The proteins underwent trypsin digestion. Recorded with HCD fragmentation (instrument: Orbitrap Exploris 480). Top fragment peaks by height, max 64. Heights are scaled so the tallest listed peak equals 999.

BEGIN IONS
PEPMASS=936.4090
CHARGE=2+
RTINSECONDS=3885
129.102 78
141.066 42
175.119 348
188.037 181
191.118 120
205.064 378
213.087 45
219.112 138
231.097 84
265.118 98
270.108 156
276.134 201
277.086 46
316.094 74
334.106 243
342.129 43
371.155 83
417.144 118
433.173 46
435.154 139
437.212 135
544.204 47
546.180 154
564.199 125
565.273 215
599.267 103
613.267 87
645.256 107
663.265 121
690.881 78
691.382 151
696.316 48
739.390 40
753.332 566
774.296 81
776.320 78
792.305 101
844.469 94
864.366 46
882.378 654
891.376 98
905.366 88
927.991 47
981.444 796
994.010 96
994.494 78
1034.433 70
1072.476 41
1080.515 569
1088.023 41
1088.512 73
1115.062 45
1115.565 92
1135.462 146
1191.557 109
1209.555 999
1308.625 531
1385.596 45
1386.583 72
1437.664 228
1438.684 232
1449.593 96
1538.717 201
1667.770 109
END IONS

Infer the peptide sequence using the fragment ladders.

The 2+ precursor ion, m/z 936.4090, has neutral mass 1870.803 Da.

y-ion series, C-terminus onward, starting at 19.018 (water plus a proton):
y1 175.119: +156.101 = R
y3 437.212: +262.093 = a gap that may be D + F, or M + M (this step gives no order)
y4 565.273: +128.061 = Q
y5 696.316: +131.043 = M
y6 753.332: +57.016 = G
y7 882.378: +129.046 = E
y8 981.444: +99.066 = V
y9 1080.515: +99.071 = V
y10 1209.555: +129.040 = E
y11 1308.625: +99.070 = V
y12 1437.664: +129.039 = E
y13 1538.717: +101.053 = T
y14 1667.770: +129.053 = E
Between the last y ion and the whole peptide (MH+): 204.04 = a gap that may be C + T, or G + M(+15.99) (this step gives no order)

For the b series, read from the N-terminus and start from a proton (1.007):
b2 205.064: +204.057 = a gap that may be C + T, or G + M(+15.99) (this step gives no order)
b3 334.106: +129.042 = E
b4 435.154: +101.048 = T
b5 564.199: +129.045 = E
b6 663.265: +99.066 = V
b7 792.305: +129.040 = E
b8 891.376: +99.071 = V

From these steps alone: [gap 204.057]ETEVEVVEGMQ[gap 262.093]R.

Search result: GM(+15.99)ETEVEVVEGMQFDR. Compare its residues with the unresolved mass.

- GM(+15.99): calculated 204.057, observed 204.057
- FD: calculated 262.095, observed 262.093
Whole peptide: calculated 1870.808 Da, measured 1870.803.

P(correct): 99%
What each peak is: {"141.066": "b2-64", "175.119": "y1", "205.064": "b2", "213.087": "int(ET-18)", "231.097": "int(ET)", "270.108": "b3-64", "276.134": "int(QF)", "277.086": "int(M(+15.99)E)", "316.094": "b3-18", "334.106": "b3", "371.155": "b4-64", "417.144": "b4-18", "435.154": "b4", "437.212": "y3", "564.199": "b5", "565.273": "y4", "599.267": "b6-64", "645.256": "b6-18", "663.265": "b6", "696.316": "y5", "753.332": "y6", "774.296": "b7-18", "792.305": "b7", "864.366": "y7-18", "882.378": "y7", "891.376": "b8", "981.444": "y8", "1080.515": "y9", "1209.555": "y10", "1308.625": "y11", "1437.664": "y12", "1538.717": "y13", "1667.770": "y14"}